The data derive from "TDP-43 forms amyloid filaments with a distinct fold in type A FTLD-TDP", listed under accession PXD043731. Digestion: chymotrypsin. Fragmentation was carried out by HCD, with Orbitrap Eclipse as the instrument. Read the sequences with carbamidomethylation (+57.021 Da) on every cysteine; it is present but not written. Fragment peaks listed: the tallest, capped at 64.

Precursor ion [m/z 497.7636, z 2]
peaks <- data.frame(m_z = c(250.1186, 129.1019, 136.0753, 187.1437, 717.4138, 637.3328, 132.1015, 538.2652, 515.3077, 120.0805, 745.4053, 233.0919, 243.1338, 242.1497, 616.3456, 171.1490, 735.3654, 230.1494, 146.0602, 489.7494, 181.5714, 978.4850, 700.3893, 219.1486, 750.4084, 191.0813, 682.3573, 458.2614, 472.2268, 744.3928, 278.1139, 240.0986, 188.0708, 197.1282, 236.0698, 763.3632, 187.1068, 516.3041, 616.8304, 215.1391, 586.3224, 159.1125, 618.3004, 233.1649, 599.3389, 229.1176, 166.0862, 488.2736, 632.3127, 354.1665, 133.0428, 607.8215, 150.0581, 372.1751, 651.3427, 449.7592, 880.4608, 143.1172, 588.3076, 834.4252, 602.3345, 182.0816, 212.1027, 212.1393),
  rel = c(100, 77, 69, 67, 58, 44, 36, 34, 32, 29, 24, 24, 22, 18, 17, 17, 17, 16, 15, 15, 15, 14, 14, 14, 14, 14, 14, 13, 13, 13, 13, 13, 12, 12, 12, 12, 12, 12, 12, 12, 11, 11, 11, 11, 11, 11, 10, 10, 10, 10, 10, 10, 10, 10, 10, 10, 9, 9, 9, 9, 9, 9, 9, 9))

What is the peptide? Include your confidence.
1. NYTKVEQL | 99%

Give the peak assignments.
y1 = 132.1015; Y immonium = 136.0753; y2-H2O = 242.1497; y2-NH3 = 243.1338; a2 = 250.1186; b2 = 278.1139; y3-NH3 = 372.1751; int TKVE = 458.2614; y4 = 488.2736; b5-H2O = 588.3076; y5-NH3 = 599.3389; y6-NH3 = 700.3893; y6 = 717.4138; b6 = 735.3654

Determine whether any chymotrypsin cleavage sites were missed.
1 altogether: after Y2.